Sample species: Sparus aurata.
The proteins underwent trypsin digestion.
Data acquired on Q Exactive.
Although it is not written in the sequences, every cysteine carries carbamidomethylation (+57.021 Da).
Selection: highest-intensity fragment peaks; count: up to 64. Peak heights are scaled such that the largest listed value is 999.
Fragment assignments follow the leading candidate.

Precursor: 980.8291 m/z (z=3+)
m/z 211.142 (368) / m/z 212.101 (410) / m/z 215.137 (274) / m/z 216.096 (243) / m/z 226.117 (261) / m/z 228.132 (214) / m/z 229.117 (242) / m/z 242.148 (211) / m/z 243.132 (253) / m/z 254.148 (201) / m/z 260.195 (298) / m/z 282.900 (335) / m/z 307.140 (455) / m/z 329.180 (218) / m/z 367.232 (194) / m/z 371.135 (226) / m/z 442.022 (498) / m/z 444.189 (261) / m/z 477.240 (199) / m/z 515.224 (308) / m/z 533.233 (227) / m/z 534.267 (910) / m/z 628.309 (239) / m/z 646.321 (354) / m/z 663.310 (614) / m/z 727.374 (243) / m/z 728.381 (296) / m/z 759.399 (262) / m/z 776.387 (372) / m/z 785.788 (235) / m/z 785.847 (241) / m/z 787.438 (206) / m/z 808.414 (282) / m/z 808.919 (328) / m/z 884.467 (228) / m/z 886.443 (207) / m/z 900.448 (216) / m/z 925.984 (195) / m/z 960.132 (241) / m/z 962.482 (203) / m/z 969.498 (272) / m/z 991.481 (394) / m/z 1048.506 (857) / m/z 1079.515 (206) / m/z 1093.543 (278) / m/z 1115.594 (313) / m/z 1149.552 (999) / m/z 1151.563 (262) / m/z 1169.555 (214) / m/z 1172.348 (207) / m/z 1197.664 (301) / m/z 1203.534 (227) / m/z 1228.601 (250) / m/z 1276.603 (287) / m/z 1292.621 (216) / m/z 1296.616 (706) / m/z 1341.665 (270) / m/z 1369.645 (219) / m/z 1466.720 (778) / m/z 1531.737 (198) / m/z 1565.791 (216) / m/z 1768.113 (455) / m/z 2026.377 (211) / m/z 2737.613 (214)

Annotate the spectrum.
307.140 [y2 +CK], 477.240 [y4 +GI], 534.267 [y5 +G], 663.310 [y6 +E], 776.387 [y7 +L], 991.481 [y9 +SQ], 1048.506 [y10 +G], 1149.552 [y11 +T], 1296.616 [y12 +F], 1466.720 [y14 +GL], 1565.791 [y15 +V], 533.233 [b6], 646.321 [b7 +L], 759.399 [b8 +L], 1531.737 [b16], 886.443 [y8-18], 444.189 [b5-18], 515.224 [b6-18], 628.309 [b7-18], 215.137 [internal-EL-28], 216.096 [internal-SQ], 228.132 [internal-GGI], 242.148 [internal-QL], 243.132 [internal-EL], 329.180 [internal-SQL]

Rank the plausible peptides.
#1 TASMAALLGTELESVGLFTGSQLEGGICK (prob. 99%)

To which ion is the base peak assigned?
That's y11 at m/z 1149.552, in other words the last 11 residues (TGSQLEGGICK), charge 1+.

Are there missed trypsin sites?
There are none.

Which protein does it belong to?
Isoleucine--tRNA ligase, mitochondrial (IARS2, A0A671VXN5), residues 335 to 363.

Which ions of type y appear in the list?
y2, y4, y5, y6, y7, y9, y10, y11, y12, y14 and y15.